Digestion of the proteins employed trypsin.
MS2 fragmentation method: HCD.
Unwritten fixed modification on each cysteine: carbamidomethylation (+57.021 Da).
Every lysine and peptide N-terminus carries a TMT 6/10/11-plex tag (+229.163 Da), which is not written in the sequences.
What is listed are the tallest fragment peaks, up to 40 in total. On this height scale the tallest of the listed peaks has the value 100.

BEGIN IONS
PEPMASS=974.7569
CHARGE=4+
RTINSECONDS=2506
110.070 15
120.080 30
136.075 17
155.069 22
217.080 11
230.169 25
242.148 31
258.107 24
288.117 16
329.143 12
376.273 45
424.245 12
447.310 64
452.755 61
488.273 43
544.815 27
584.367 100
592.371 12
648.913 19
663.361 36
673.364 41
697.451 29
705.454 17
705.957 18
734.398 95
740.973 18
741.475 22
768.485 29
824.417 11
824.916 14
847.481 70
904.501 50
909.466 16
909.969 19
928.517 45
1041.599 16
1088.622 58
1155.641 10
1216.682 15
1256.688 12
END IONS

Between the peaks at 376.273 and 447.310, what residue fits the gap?
It works out to 71.037, which fits alanine (A) (residue mass 71.037).

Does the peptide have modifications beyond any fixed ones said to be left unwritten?
Nope.

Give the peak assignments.
y1 376.27, y2 447.31, y3 584.37, y4 697.45, y5 768.49, y6 928.52, y7 1041.60, y8 1155.64, y9 1256.69, y12++ 824.42, y14++ 909.47, b4 663.36, b5 734.40, b6 847.48, b7 904.50, b9 1088.62, b10 1216.68, internal SE 217.08, internal LQ 242.15, internal QE 258.11, internal EAS 288.12, internal QEA 329.14, immonium H 110.07, immonium F 120.08, immonium Y 136.08, whole tag 230.17, y12++ iso1 824.92, y14++ iso1 909.97

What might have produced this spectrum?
{"FQSAAIGALQEASEAYLVGLFEDTNLCAIHAK": 0.99}

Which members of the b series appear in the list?
b4, b5, b6, b7, b9 and b10.

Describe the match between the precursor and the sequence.
The theoretical m/z is 974.7631, which gives an error of -6.3 ppm.

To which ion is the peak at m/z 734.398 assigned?
m/z 734.398 represents b5, namely the first 5 residues (FQSAA), charge 1+.

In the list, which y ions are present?
y1, y2, y3, y4, y5, y6, y7, y8, y9, y12 and y14.